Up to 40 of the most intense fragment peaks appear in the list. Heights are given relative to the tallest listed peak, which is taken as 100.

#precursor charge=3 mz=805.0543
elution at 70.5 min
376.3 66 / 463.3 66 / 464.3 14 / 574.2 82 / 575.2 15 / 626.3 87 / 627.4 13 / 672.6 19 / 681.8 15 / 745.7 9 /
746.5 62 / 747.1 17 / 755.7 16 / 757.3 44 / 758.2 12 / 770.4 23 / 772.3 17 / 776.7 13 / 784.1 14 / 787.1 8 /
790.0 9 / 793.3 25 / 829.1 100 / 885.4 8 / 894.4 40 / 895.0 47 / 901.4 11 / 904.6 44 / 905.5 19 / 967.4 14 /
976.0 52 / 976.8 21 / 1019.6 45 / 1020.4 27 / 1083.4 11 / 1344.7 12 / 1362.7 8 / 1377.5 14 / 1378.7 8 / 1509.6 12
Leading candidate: [+229.1629]-NTEPVMDSDGSFFMYSK[+229.1629]
Certainty: confident
Theoretical neutral mass: 2412.1383 Da
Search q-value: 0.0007
Neutral mass: 2412.141 Da
Stretches of unproven order: N1-E3, P4-V5, D7-S11
Marked peaks:
376.3 66 (y1) / 463.3 66 (y2) / 464.3 14 (y2 isotope) / 574.2 82 (b3) / 575.2 15 (b3 isotope) / 626.3 87 (y3) / 627.4 13 (y3 isotope) / 672.6 19 (unknown) / 681.8 15 (b11²⁺) / 745.7 9 (unknown) /
746.5 62 (b12-H2O²⁺) / 747.1 17 (unknown) / 755.7 16 (b12²⁺) / 757.3 44 (y4 or y11²⁺) / 758.2 12 (unknown) / 770.4 23 (b5) / 772.3 17 (unknown) / 776.7 13 (unknown) / 784.1 14 (unknown) / 787.1 8 (unknown) /
790.0 9 (unknown) / 793.3 25 (unknown) / 829.1 100 (b13²⁺) / 885.4 8 (b14-H2O²⁺) / 894.4 40 (b14²⁺) / 895.0 47 (unknown) / 901.4 11 (b6) / 904.6 44 (y5) / 905.5 19 (y5 isotope) / 967.4 14 (unknown) /
976.0 52 (b15²⁺) / 976.8 21 (unknown) / 1019.6 45 (b16²⁺) / 1020.4 27 (unknown) / 1083.4 11 (unknown) / 1344.7 12 (unknown) / 1362.7 8 (b11) / 1377.5 14 (unknown) / 1378.7 8 (unknown) / 1509.6 12 (b12)

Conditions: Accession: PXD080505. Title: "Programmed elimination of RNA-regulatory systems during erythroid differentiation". The study's record names Homo sapiens and Mus musculus. Sample conditions: material: sorted blood reticulocytes; method: TMT multiplexed, SPS-MS3 with FAIMS; fraction: BPRP fraction 04. The enzyme used for digestion was trypsin. Fragmentation used: CID. Fragments were measured at unit resolution, so match them within 0.5 m/z.